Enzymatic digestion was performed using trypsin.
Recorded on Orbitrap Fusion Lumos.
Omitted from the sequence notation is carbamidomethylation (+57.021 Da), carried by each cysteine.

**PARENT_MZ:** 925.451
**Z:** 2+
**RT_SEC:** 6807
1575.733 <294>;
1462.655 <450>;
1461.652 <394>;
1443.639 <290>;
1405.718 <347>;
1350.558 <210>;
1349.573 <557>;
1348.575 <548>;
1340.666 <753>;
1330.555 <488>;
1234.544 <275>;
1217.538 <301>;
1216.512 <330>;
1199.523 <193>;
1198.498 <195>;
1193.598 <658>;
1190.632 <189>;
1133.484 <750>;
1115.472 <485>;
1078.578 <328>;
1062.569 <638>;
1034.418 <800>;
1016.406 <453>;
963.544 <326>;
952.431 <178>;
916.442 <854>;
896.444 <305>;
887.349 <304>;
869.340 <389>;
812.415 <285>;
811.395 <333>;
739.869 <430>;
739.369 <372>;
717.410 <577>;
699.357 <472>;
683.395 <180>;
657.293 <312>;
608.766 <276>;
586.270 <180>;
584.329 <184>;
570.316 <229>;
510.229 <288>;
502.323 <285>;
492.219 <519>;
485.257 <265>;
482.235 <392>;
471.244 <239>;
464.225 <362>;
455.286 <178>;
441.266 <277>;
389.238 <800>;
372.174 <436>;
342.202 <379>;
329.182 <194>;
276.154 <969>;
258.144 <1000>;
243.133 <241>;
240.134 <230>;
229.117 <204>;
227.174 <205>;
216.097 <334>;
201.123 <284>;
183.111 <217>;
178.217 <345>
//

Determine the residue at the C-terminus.
K, lysine.

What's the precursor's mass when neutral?
The neutral mass is 1848.887 Da, from (m/z − 1.00728) × 2.

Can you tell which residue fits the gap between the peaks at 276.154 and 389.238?
A difference of 113.084 is observed; it matches leucine or isoleucine (L/I), residue mass 113.084.

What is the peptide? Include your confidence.
EVGSHFDDFVTNLIEK
Probability correct: 99%
Alternatives: none found

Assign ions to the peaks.
201.123,a2
216.097,TN internal
227.174,LI internal
229.117,b2
243.133,IE internal
258.144,a3
276.154,y2
329.182,TNL internal
389.238,y3
482.235,a5
492.219,b5-H2O
502.323,y4
510.229,b5
608.766,b11-H2O^2
657.293,b6
717.410,y6
739.369,y12^2
739.869,y12^2+i
811.395,y14^2
869.340,b8-H2O
887.349,b8
916.442,prec-H2O^2
963.544,y8
1016.406,b9-H2O
1034.418,b9
1078.578,y9
1115.472,b10-H2O
1133.484,b10
1193.598,y10
1216.512,b11-H2O
1234.544,b11
1330.555,b12-H2O
1340.666,y11
1348.575,b12
1349.573,b12+i
1443.639,b13-H2O
1461.652,b13
1462.655,b13+i

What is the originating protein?
Sterol O-acyltransferase 1 (SOAT1, P35610), residues 68 to 83.

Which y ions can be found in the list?
y2, y3, y4, y6, y8, y9, y10, y11, y12 and y14.

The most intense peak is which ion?
The peak at m/z 258.144 is the ion a3, which here means the first 3 residues (EVG), charge 1+, minus CO.

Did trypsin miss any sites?
No missed cleavages.